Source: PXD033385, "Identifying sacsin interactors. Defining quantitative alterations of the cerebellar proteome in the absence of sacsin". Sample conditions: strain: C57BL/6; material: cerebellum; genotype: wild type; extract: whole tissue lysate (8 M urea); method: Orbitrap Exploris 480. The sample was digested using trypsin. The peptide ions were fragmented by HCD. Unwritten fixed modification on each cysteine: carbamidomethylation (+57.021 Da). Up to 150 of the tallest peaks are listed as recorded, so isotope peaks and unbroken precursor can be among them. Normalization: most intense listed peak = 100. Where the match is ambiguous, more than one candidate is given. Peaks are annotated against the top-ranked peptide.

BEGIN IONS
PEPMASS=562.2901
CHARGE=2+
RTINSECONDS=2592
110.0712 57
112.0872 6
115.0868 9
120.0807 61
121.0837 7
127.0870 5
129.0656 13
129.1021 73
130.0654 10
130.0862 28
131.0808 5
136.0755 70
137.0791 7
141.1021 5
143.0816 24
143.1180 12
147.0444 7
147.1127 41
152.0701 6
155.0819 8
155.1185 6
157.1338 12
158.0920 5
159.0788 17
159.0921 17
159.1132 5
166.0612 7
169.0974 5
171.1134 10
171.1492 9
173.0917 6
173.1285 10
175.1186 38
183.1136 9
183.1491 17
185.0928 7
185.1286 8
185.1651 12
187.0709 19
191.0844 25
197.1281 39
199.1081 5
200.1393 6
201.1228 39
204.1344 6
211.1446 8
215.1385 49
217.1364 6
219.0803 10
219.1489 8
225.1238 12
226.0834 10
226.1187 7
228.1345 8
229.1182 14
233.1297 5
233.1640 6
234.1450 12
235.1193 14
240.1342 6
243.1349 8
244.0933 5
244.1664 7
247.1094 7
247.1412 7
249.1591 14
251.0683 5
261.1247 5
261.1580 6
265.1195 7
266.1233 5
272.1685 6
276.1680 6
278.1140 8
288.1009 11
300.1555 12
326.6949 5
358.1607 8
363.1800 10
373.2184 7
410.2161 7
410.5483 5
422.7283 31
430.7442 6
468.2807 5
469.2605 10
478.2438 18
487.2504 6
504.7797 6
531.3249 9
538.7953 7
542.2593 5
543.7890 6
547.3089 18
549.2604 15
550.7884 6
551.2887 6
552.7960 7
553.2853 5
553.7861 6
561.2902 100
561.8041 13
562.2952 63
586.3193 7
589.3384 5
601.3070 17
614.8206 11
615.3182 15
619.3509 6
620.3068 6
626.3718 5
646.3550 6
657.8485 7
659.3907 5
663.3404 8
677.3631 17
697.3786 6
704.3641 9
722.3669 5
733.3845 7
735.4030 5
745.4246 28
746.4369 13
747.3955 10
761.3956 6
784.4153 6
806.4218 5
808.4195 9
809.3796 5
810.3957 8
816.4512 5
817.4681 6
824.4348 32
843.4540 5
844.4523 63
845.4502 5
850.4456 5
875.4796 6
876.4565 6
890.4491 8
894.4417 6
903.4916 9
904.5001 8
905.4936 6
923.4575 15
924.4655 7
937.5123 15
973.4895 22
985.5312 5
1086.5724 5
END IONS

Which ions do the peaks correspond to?
immonium F (120.08); immonium F isotope (121.08); y1-H2O (129.10); y1-NH3 (130.09); y1 (147.11); a2 (159.08); immonium W (159.09); b2 (187.07); y2 (234.15); b3 (300.16); y7 2+ (469.26); y8 2+ (504.78); y4 (549.26); p-H2O 2+ (553.29); p-NH3 2+ (553.79); p 2+ (562.30); y5 (677.36); b6 (761.40); y6-H2O (806.42); y6 (824.43); b7 (890.45); y7 (937.51)

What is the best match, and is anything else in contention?
* DALFKWESK (very high, 99%)
Probably mixed in: EIEIDIEPTDKVER/3 at m/z 562.62, with y1 (175.12); b2 (243.13); y4 (531.32); y5 (646.36); y6 (747.40); y7 (844.45); y8 (973.49); y9 (1086.57)